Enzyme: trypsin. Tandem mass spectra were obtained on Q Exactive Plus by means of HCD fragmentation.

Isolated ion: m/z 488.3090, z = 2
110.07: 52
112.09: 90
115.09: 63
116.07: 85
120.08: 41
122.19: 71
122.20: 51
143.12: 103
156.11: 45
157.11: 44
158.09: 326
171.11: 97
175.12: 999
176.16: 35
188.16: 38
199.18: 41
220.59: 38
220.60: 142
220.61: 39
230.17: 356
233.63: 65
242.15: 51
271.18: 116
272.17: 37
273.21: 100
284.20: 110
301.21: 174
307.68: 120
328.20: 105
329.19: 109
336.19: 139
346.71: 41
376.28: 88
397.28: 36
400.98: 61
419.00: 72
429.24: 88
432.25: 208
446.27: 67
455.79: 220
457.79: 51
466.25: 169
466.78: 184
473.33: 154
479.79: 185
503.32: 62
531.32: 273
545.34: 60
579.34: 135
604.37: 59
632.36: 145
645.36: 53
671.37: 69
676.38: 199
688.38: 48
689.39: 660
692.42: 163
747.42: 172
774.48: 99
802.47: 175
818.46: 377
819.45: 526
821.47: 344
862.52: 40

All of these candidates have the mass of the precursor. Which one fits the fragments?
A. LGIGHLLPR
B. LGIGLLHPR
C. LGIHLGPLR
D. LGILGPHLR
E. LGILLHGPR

Answer: E
How many b and y ions does each candidate match? 7 for A, 7 for B, 6 for C, 8 for D and 12 for E.

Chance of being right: 99%
Peak identities:
175.12,y1
158.09,y1-NH3
466.25,y4
692.42,y6
579.34,y5
284.20,b3
329.19,y3
143.12,a2
171.11,b2
112.09,immonium R-NH3
233.63,y4^2+
110.07,immonium H
157.11,y1-H2O
346.71,y6^2+
862.52,y8
272.17,y2
397.28,b4